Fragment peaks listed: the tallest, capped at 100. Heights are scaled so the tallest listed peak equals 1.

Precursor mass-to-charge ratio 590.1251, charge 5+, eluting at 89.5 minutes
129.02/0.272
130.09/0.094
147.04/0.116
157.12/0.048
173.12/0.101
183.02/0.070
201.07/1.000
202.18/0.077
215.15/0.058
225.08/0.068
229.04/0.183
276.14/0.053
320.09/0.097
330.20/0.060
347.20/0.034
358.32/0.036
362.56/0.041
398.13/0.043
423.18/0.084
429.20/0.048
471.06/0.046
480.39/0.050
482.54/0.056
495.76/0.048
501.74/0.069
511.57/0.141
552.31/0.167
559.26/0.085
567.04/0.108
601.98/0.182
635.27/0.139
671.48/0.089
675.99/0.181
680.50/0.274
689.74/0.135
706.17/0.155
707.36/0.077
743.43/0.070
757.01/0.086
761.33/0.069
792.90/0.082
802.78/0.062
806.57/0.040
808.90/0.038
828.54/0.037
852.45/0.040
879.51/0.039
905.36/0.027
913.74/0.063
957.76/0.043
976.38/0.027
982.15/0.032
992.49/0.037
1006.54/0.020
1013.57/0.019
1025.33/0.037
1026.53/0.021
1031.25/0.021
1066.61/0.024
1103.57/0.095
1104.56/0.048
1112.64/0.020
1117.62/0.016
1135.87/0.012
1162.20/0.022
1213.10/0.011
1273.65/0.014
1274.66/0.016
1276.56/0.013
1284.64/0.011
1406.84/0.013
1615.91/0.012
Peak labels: 147.04 is y1 +K; 276.14 is y2 +E; 423.18 is y3 +F; 635.27 is y5 +LV; 1006.54 is y9; 1103.57 is y10 +P; 552.31 is y10^2; 1273.65 is y12 +GL; 792.90 is y15^2 +SSH; 757.01 is y21^3; 229.04 is b2 +DL; 429.20 is b4 +EA; 879.51 is b8; 992.49 is b9 +L; 129.02 is y1-H2O; 828.54 is b15-H2O^2; 201.07 is a2; 330.20 is a3; 706.17 is y13^2 or y6; 1104.56 is y10 iso1
Best match: DLEALHSLLKEISSHGLPGDKALVFEK
Certainty: 99%
Precursor mass error: +1.0 ppm | Matched intensity: 47% | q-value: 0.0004 | Source protein: Dystonin (Dst, Q91ZU6) | Location: 4250-4276 | Precursor neutral mass: 2945.589 Da

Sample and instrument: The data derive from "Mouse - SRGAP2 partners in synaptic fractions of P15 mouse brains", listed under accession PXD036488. Species sampled: Mus musculus. Experimental condition: strain: Swiss; material: brain synaptic membrane fraction; time: postnatal day 15; extract: co-immunoprecipitation, on-bead tryptic digest. Peptides were produced with trypsin as the protease. Fragmentation: HCD; instrument: Orbitrap Fusion. The fragment scans are low resolution (about ±0.5 m/z).